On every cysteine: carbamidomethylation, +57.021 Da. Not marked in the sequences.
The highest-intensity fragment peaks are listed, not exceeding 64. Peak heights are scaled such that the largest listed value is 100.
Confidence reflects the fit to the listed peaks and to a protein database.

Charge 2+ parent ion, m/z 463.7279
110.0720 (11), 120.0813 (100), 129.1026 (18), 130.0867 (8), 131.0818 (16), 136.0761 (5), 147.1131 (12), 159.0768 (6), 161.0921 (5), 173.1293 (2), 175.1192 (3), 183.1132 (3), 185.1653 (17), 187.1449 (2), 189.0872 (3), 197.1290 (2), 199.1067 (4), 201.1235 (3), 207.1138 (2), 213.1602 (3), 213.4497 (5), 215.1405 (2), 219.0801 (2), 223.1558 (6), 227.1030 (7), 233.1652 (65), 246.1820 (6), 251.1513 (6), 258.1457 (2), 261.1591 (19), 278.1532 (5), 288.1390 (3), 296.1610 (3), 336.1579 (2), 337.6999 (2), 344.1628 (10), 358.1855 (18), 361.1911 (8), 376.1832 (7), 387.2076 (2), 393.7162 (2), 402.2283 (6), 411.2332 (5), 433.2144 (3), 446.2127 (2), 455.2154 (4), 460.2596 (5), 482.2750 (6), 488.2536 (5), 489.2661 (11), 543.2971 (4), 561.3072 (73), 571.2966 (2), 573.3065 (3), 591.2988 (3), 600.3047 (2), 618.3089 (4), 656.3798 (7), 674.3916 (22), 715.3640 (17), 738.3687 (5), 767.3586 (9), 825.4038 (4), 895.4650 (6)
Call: TSFDELSK (0.98)
Modified residues: none | Formula: C40H63N9O16 | Calculated monoisotopic mass: 925.4393 Da | Bond coverage: 4 of 7 | Species: Danio rerio
Annotation:
110.0720 11 n/a
120.0813 100 imm F
129.1026 18 y1-H2O
130.0867 8 y1-NH3
131.0818 16 n/a
136.0761 5 n/a
147.1131 12 y1
159.0768 6 n/a
161.0921 5 a2
173.1293 2 n/a
175.1192 3 n/a
183.1132 3 n/a
185.1653 17 n/a
187.1449 2 n/a
189.0872 3 b2
197.1290 2 n/a
199.1067 4 n/a
201.1235 3 n/a
207.1138 2 n/a
213.1602 3 n/a
213.4497 5 n/a
215.1405 2 n/a
219.0801 2 n/a
223.1558 6 n/a
227.1030 7 n/a
233.1652 65 n/a
246.1820 6 n/a
251.1513 6 n/a
258.1457 2 n/a
261.1591 19 n/a
278.1532 5 n/a
288.1390 3 n/a
296.1610 3 n/a
336.1579 2 b3
337.6999 2 n/a
344.1628 10 n/a
358.1855 18 n/a
361.1911 8 n/a
376.1832 7 n/a
387.2076 2 n/a
393.7162 2 n/a
402.2283 6 n/a
411.2332 5 n/a
433.2144 3 n/a
446.2127 2 n/a
455.2154 4 parent-NH3 2+
460.2596 5 n/a
482.2750 6 n/a
488.2536 5 n/a
489.2661 11 n/a
543.2971 4 n/a
561.3072 73 n/a
571.2966 2 n/a
573.3065 3 n/a
591.2988 3 y5
600.3047 2 n/a
618.3089 4 n/a
656.3798 7 n/a
674.3916 22 n/a
715.3640 17 n/a
738.3687 5 y6
767.3586 9 n/a
825.4038 4 y7
895.4650 6 n/a

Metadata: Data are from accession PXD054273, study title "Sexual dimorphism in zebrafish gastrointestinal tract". Source organism: Danio rerio. Sample details: material: gastrointestinal tract. Digestion was done with trypsin. The instrument was Q Exactive HF, and the fragmentation method was HCD.